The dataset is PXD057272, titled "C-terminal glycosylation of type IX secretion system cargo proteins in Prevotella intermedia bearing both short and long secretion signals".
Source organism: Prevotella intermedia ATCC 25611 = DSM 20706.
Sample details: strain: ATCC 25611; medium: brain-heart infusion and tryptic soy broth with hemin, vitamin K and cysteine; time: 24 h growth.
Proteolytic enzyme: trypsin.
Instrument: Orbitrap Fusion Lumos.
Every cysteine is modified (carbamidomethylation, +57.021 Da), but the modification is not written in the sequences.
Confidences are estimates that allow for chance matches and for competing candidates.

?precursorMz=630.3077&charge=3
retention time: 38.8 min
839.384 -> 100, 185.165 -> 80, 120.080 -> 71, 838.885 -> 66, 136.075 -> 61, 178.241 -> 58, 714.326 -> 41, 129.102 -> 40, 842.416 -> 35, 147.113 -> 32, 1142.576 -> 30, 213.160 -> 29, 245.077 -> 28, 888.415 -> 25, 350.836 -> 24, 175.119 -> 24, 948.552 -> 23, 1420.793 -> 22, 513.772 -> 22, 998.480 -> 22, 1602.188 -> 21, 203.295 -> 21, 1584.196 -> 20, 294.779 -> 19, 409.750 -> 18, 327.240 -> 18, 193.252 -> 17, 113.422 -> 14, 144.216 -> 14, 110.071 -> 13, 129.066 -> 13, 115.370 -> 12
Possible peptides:
1. LVDEYQDAIKFTM[Dioxidation]QR - low
Neutral mass: 1887.901 Da
Peak assignments:
- 839.384: y13(2+) M+1
- 185.165: a2
- 120.080: immonium F
- 838.885: y13(2+)
- 136.075: immonium Y
- 714.326: y5
- 842.416: y6
- 213.160: b2
- 245.077: internal DE
- 888.415: y14(2+)
- 175.119: y1
- 513.772: y8(2+)